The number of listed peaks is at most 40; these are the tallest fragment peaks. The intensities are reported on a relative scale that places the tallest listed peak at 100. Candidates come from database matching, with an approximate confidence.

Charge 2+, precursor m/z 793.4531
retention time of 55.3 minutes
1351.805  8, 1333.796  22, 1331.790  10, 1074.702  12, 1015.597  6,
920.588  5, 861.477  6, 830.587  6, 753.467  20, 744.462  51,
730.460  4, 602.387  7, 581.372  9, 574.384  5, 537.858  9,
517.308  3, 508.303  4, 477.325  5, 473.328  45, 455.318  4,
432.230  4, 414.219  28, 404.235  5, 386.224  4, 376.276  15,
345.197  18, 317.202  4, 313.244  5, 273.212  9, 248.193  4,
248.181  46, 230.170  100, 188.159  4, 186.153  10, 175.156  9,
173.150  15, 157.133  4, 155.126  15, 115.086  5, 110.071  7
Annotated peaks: {"376.276": "y1 +K(+229.16)", "473.328": "y2 +P", "830.587": "y3 +K(+229.16)", "1074.702": "y5 +PF", "537.858": "y5 2+", "345.197": "b1 +(+229.16)-D", "455.318": "y2-H2O", "414.219": "b2-H3PO4", "1015.597": "b5-H3PO4", "508.303": "b5-H3PO4 2+", "317.202": "a1", "744.462": "precursor-H3PO4 2+", "602.387": "internal-PFK(+229.16)", "230.170": "whole tag"}
Best candidate: (+229.16)-DS(+79.97)PFK(+229.16)PK(+229.16), 0.99
PTMs: a TMT 6/10/11-plex tag on the N-terminus, phosphorylation on S2, a TMT 6/10/11-plex tag on K5 and a TMT 6/10/11-plex tag on K7
Molecular formula: C62[13C]12H120N12[15N]3O20P
Monoisotopic mass: 1584.8885 Da
Precursor mass error: +2.0 ppm
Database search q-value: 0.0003
Measured neutral mass: 1584.892 Da

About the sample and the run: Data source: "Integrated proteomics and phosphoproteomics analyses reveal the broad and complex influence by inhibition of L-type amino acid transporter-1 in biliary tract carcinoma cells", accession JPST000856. In terms of species, the sample is from Homo sapiens. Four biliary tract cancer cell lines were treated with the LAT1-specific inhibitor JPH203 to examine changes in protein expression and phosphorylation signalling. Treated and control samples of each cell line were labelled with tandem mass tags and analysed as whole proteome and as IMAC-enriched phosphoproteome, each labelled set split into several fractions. Experimental condition: strain: HuCCT1; material: biliary tract cancer cells; extract: IMAC phosphopeptide enrichment. Protease used: trypsin. What were the spectra measured on? Q Exactive.